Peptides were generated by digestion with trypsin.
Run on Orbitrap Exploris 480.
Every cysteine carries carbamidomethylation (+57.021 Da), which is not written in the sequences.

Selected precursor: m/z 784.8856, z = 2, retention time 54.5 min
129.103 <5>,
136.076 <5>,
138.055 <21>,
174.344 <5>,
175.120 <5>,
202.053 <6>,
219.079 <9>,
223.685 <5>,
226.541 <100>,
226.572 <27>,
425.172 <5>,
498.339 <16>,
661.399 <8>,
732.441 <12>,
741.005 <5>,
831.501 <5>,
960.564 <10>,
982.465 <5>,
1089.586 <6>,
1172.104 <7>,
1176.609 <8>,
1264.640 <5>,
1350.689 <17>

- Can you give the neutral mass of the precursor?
  In daltons, 1567.757, from (m/z − 1.00728) × 2.

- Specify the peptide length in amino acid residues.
  A total of 14 residues.

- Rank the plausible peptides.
  AM[+15.9949]SSSEEVAYPILR (prob. 0.99)

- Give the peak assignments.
  1350.689 is y12, 498.339 is y4, 732.441 is y6, 960.564 is y8, 219.079 is b2, 661.399 is y5, 1176.609 is y10, 1089.586 is y9, 831.501 is y7, 136.076 is immonium Y, 175.120 is y1

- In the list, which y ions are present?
  y1, y4, y5, y6, y7, y8, y9, y10 and y12.

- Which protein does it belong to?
  Dolichyl-diphosphooligosaccharide--protein glycosyltransferase subunit STT3 (DAEQUDRAFT_710531, A0A165QCZ8, Daedalea quercina), residues 616 to 629; it is shared, with other genes numbering 1.

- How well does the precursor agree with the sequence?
  theoretical_mz=784.8849; error=+0.9 ppm.